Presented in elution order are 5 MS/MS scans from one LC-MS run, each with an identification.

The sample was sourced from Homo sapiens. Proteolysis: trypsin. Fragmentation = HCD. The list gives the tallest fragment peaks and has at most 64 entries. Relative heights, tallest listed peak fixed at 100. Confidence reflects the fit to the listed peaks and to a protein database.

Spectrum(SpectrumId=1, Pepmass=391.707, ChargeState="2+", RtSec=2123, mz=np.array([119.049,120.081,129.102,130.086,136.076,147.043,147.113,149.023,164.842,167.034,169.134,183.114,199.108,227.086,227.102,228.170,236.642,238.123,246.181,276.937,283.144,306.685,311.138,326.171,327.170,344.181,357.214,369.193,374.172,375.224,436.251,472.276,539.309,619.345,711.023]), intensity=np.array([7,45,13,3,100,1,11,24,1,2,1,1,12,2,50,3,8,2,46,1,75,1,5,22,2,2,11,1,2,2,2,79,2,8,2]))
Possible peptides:
1. YFPEVK (very high, 99%)
Labelled peaks:
imm. F: 120.08
y1-H2O: 129.10
y1-NH3: 130.09
imm. Y: 136.08
y1: 147.11
internal PE-CO: 199.11
internal PE: 227.10
y2-H2O: 228.17
y4(2+): 236.64
y2: 246.18
a2: 283.14
b2: 311.14
internal PEV: 326.17
y3-H2O: 357.21
internal FPE: 374.17
y3: 375.22
y4: 472.28
y5: 619.35

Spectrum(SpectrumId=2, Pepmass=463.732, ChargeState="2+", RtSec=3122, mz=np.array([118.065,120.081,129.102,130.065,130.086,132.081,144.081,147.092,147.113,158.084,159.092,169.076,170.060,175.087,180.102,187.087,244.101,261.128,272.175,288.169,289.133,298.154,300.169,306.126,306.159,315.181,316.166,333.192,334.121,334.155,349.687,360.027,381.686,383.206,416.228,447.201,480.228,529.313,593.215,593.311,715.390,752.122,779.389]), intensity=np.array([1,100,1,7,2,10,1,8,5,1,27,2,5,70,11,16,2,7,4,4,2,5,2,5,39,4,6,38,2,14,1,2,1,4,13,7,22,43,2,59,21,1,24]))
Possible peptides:
1. FWLM(ox)WK (very high, 99%)
Labelled peaks:
imm. F: 120.08
y1-H2O: 129.10
y1-NH3: 130.09
y1: 147.11
imm. W: 159.09
internal LM(ox): 261.13
internal WL-CO: 272.18
internal WL: 300.17
internal M(ox)W-CO: 306.13
a2: 306.16
y2-H2O: 315.18
y2-NH3: 316.17
y2: 333.19
internal M(ox)W: 334.12
b2: 334.16
y5-NH3(2+): 381.69
y3-CH4SO: 416.23
y3: 480.23
y4-CH4SO: 529.31
y4: 593.31
y5-CH4SO: 715.39
y5: 779.39

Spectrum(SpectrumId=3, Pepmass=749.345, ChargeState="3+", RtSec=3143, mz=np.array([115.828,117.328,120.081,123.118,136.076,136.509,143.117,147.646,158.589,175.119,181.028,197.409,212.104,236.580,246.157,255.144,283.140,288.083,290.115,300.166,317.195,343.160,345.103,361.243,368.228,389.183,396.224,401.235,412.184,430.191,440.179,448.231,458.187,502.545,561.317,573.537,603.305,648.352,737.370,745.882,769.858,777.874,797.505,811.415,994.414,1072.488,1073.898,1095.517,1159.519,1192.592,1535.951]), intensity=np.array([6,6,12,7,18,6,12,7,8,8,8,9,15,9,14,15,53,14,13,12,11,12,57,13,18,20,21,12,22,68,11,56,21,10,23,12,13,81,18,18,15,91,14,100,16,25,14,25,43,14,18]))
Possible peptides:
1. DGDGIFSPGGAISNM(ox)YSIMAAR (very high, 99%)
Labelled peaks:
imm. F: 120.08
imm. Y: 136.08
y1: 175.12
internal PGG: 212.10
y2: 246.16
internal PGGA: 283.14
b3: 288.08
y3-NH3: 300.17
y3: 317.20
internal GDGI: 343.16
b4: 345.10
internal FSPG: 389.18
internal PGGAI: 396.22
a5: 430.19
b5-H2O: 440.18
y4: 448.23
b5: 458.19
y5: 561.32
y6: 648.35
y15(2+): 777.87
y7: 811.42
y9: 1072.49
y10-CH4SO: 1095.52
y10: 1159.52

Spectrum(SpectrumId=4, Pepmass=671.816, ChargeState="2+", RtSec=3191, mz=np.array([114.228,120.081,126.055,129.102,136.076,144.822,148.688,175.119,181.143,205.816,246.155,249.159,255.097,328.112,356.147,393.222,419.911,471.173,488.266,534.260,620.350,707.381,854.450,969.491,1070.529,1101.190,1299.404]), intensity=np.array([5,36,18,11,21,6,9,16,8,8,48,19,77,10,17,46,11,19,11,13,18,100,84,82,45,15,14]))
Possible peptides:
1. (ac)-TETDFSNLFAR (very high, 99%)
Labelled peaks:
imm. F: 120.08
y1: 175.12
y2: 246.16
b2-H2O: 255.10
b3-H2O: 356.15
y3: 393.22
b4-H2O: 471.17
y5: 620.35
y6: 707.38
y7: 854.45
y9: 1070.53

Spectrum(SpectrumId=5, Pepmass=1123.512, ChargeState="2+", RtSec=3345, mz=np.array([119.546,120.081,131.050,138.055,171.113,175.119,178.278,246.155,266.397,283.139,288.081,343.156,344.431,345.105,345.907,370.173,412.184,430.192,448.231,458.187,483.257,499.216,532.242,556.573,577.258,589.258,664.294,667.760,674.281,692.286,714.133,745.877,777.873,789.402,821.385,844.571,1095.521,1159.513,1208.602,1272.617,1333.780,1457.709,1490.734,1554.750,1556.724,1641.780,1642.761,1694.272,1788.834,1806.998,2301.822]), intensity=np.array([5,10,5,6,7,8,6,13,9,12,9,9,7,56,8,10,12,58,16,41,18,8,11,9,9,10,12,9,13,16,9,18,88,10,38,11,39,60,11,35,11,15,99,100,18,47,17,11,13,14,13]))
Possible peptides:
1. DGDGIFSPGGAISNM(ox)YSIMAAR (very high, 98%)
Labelled peaks:
imm. F: 120.08
internal GI: 171.11
y1: 175.12
y2: 246.16
internal PGGA: 283.14
b3: 288.08
b4: 345.11
a5: 430.19
y4: 448.23
b5: 458.19
internal PGGAIS: 483.26
a7: 664.29
b7-H2O: 674.28
b7: 692.29
y15-CH4SO(2+): 745.88
y15(2+): 777.87
y16(2+): 821.39
y10-CH4SO: 1095.52
y10: 1159.51
y11-CH4SO: 1208.60
y11: 1272.62
y14: 1457.71
y15-CH4SO: 1490.73
y15: 1554.75
y16: 1641.78
y17: 1788.83